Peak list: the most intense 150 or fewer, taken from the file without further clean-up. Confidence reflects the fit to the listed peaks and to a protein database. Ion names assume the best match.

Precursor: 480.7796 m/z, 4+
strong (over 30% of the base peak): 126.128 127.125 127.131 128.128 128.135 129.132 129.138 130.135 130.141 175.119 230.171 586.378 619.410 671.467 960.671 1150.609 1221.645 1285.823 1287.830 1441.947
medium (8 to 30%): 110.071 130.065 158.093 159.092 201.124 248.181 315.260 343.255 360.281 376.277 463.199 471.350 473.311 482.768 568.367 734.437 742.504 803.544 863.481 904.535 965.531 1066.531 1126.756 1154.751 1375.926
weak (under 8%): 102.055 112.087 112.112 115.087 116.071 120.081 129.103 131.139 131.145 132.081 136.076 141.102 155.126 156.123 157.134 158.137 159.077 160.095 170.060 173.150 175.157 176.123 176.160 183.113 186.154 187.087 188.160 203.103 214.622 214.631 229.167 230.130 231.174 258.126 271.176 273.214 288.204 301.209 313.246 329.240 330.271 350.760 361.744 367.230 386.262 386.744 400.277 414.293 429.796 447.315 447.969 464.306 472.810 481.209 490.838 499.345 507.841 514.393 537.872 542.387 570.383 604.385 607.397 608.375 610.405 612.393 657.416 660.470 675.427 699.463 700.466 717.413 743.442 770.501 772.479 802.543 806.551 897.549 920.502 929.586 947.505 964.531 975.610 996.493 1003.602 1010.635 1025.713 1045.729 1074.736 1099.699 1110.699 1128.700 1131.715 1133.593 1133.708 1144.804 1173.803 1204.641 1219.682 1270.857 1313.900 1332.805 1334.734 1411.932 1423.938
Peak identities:
y1 +R: 175.119
y3 +SK(tmt): 619.410
y4 +D: 734.437
y5 +E: 863.481
y6 +T: 964.531
y6^2: 482.768
y7 +W: 1150.609
y8 +A: 1221.645
y9 +I: 1334.734
b2 +IK(tmt): 471.350
b3 +D: 586.378
b4 +I: 699.463
b5 +A: 770.501
y1-NH3: 158.093
y4-NH3: 717.413
y6-NH3: 947.505
b3-H2O: 568.367
a4: 671.467
a5: 742.504
int(K(tmt)DIA): 657.416
immonium E: 102.055
immonium R-NH3: 112.087
immonium W: 159.092
whole tag: 230.171
reporter: 126.128
reporter: 127.125
reporter: 127.131
reporter: 128.128
reporter: 128.135
reporter: 129.132
reporter: 129.138
reporter: 130.135
reporter: 130.141
reporter: 131.139
reporter: 131.145
immonium W+i: 160.095
y1+i: 176.123
whole tag+i: 231.174
b4+i: 700.466
Peptide candidates:
#1 IK(tmt)DIAWTEDSK(tmt)R, 99%
Modifications: a TMT 6/10/11-plex tag on K2 and a TMT 6/10/11-plex tag on K11
Chemical formula: C80[13C]8H144N20[15N]2O25
Precursor mass error: +0.6 ppm
Explained intensity: 57%
Bond coverage: 9 of 11
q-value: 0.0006
Protein's organism: Homo sapiens
Neutral mass: 1919.089 Da
Stretches of unproven order: I1-K2, S10-K11

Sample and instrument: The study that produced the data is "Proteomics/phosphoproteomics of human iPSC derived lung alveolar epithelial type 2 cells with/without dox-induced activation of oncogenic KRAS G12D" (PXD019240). The origin of the sample is Homo sapiens. Sample conditions: strain: iPSC line with NKX2-1 GFP and SFTPC tdTomato reporters; material: iPSC-derived alveolar epithelial type 2 cells; genotype: doxycycline-inducible KRAS G12D in AAVS1; extract: whole proteome; tmt mix: doxycycline vs vehicle. The protease here was trypsin. Acquisition instrument: Q Exactive HF-X. These are deconvoluted peaks, so an ion of higher charge, the precursor included, can appear at its 1+ m/z.